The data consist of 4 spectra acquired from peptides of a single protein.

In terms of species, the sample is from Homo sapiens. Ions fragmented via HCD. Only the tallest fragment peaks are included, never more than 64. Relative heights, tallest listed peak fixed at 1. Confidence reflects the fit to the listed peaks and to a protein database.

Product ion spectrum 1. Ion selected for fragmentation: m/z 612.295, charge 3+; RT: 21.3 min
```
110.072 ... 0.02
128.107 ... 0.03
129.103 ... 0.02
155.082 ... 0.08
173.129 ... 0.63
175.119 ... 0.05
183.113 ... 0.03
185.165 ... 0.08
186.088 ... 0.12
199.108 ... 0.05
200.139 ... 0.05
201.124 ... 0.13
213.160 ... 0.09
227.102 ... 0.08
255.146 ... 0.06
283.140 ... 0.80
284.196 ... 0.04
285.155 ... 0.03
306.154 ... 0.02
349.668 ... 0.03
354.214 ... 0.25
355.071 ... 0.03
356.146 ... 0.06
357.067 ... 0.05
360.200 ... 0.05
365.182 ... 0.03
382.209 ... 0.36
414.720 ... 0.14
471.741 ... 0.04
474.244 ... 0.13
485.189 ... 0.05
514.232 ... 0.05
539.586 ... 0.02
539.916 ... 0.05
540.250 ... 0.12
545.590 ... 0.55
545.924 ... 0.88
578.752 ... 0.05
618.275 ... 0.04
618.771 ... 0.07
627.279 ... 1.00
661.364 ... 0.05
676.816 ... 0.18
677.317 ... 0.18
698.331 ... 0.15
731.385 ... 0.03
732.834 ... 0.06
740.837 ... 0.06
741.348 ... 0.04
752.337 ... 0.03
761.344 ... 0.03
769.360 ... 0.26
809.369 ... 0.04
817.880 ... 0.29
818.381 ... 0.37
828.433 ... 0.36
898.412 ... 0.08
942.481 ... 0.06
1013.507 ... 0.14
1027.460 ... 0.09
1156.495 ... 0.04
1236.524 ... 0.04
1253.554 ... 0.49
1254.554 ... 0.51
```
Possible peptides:
  TVPGQVPEEEASHNGQR (prob. 0.99)
Marked peaks:
| m/z | ion |
|---|---|
| 175.119 | y1 |
| 360.200 | y3 |
| 474.244 | y4 |
| 306.154 | y5++ |
| 698.331 | y6 |
| 349.668 | y6++ |
| 769.360 | y7 |
| 898.412 | y8 |
| 1027.460 | y9 |
| 514.232 | y9++ |
| 1156.495 | y10 |
| 578.752 | y10++ |
| 1253.554 | y11 |
| 627.279 | y11++ |
| 676.816 | y12++ |
| 740.837 | y13++ |
| 817.880 | y15++ |
| 545.590 | y15+++ |
| 201.124 | b2 |
| 752.337 | y7-NH3 |
| 1236.524 | y11-NH3 |
| 618.275 | y11-H2O++ |
| 618.771 | y11-NH3++ |
| 809.369 | y15-NH3++ |
| 183.113 | b2-H2O |
| 661.364 | b7-H2O |
| 173.129 | a2 |
| 155.082 | int PG |
| 186.088 | int GQ |
| 199.108 | int PE-CO |
| 227.102 | int PE |
| 283.140 | int PGQ |
| 285.155 | int GQV |
| 356.146 | int PEE |
| 382.209 | int VPGQ |
| 485.189 | int PEEE |
| 110.072 | imm. H |
| 545.924 | y15+++ iso1 |
| 677.317 | y12++ iso1 |
| 818.381 | y15++ iso1 |
| 1254.554 | y11 iso1 |

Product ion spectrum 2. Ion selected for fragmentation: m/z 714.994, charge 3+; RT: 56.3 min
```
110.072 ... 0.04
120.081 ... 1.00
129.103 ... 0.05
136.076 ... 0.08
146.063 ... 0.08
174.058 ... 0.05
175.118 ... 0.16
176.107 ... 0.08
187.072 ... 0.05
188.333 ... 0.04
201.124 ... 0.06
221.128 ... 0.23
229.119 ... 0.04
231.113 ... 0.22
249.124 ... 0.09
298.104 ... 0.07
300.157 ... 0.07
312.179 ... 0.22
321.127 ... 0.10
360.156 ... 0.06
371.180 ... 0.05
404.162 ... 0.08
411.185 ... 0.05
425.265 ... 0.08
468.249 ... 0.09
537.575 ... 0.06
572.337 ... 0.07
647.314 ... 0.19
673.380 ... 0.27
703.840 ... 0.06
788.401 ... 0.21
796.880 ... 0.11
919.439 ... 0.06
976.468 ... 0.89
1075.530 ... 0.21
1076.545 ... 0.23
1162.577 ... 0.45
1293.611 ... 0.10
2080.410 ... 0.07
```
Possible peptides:
  [+42.0106]-MFTEGELMSVGMDTFIHR (prob. 0.99)
Marked peaks:
| m/z | ion |
|---|---|
| 175.118 | y1 |
| 312.179 | y2 |
| 425.265 | y3 |
| 572.337 | y4 |
| 673.380 | y5 |
| 788.401 | y6 |
| 919.439 | y7 |
| 976.468 | y8 |
| 1075.530 | y9 |
| 1162.577 | y10 |
| 1293.611 | y11 |
| 647.314 | y11++ |
| 703.840 | y12++ |
| 796.880 | y14++ |
| 174.058 | b1 |
| 321.127 | b2 |
| 404.162 | b3-H2O |
| 146.063 | a1 |
| 187.072 | int EG |
| 221.128 | int FT-CO |
| 231.113 | int FT-H2O |
| 249.124 | int FT |
| 300.157 | int GEL |
| 110.072 | imm. H |
| 120.081 | imm. F |

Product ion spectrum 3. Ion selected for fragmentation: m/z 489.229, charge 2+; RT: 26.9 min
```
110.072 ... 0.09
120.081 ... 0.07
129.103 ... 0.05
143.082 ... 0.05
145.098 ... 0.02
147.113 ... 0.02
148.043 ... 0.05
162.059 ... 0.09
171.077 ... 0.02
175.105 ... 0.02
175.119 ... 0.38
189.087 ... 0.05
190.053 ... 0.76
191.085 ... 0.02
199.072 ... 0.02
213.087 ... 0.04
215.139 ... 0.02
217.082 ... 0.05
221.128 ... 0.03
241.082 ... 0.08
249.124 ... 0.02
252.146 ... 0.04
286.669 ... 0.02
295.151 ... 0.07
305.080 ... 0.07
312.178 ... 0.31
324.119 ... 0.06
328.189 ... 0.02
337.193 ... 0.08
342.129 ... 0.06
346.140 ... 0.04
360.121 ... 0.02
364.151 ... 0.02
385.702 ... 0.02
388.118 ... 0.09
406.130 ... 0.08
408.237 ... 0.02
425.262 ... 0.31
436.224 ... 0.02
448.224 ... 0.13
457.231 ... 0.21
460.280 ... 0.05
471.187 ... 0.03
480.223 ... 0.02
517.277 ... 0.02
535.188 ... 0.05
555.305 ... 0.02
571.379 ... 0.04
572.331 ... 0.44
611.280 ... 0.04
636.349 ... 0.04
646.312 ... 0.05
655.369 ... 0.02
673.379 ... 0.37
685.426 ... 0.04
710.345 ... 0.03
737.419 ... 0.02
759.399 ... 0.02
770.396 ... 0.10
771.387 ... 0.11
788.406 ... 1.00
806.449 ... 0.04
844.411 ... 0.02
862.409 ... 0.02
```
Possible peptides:
  [+42.0106]-M[+15.9949]DTFIHR (prob. 0.99)
Marked peaks:
| m/z | ion |
|---|---|
| 175.119 | y1 |
| 312.178 | y2 |
| 425.262 | y3 |
| 572.331 | y4 |
| 286.669 | y4++ |
| 673.379 | y5 |
| 337.193 | y5++ |
| 788.406 | y6 |
| 190.053 | b1 |
| 305.080 | b2 |
| 406.130 | b3 |
| 295.151 | y2-NH3 |
| 408.237 | y3-NH3 |
| 555.305 | y4-NH3 |
| 655.369 | y5-H2O |
| 328.189 | y5-H2O++ |
| 770.396 | y6-H2O |
| 771.387 | y6-NH3 |
| 385.702 | y6-H2O++ |
| 241.082 | b2-CH4SO |
| 342.129 | b3-CH4SO |
| 388.118 | b3-H2O |
| 535.188 | b4-H2O |
| 162.059 | a1 |
| 457.231 | parent-CH4SO++ |
| 480.223 | parent-H2O++ |
| 189.087 | int DT-CO |
| 199.072 | int DT-H2O |
| 217.082 | int DT |
| 221.128 | int TF-CO |
| 249.124 | int TF |
| 346.140 | int DTF-H2O |
| 364.151 | int DTF |
| 110.072 | imm. H |
| 120.081 | imm. F |

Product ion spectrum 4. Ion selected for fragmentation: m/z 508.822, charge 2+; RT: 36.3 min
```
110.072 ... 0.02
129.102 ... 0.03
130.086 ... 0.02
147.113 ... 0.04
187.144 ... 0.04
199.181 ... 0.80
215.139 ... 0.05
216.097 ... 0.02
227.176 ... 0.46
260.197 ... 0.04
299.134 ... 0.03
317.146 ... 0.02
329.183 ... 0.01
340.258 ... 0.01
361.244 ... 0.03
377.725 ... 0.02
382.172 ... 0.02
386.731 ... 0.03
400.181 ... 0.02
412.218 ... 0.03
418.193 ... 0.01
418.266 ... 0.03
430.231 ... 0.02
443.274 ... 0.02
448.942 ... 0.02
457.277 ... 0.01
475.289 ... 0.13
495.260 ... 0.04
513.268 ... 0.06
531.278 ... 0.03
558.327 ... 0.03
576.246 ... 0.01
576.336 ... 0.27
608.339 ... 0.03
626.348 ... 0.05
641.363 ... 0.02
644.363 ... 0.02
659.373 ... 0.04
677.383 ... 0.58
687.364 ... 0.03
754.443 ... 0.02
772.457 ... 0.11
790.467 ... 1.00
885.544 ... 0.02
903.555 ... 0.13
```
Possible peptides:
  LLLTTGGTLK (prob. 0.99)
Marked peaks:
| m/z | ion |
|---|---|
| 147.113 | y1 |
| 260.197 | y2 |
| 361.244 | y3 |
| 418.266 | y4 |
| 475.289 | y5 |
| 576.336 | y6 |
| 677.383 | y7 |
| 790.467 | y8 |
| 903.555 | y9 |
| 227.176 | b2 |
| 340.258 | b3 |
| 129.102 | y1-H2O |
| 130.086 | y1-NH3 |
| 457.277 | y5-H2O |
| 558.327 | y6-H2O |
| 659.373 | y7-H2O |
| 772.457 | y8-H2O |
| 386.731 | y8-H2O++ |
| 885.544 | y9-H2O |
| 443.274 | y9-H2O++ |
| 199.181 | a2 |
| 187.144 | int LT-CO |
| 215.139 | int LT |
| 216.097 | int TGG |
| 317.146 | int TTGG |
| 329.183 | int GGTL |

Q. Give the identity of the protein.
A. Serine/threonine-protein kinase STK11 (STK11, Q15831).

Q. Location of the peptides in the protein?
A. MFTEGELMSVGMDTFIHR (11-28), MDTFIHR (22-28), LLLTTGGTLK (182-191), TVPGQVPEEEASHNGQR (367-383).

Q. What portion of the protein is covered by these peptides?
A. They account for 45 of the protein's 433 residues (10%).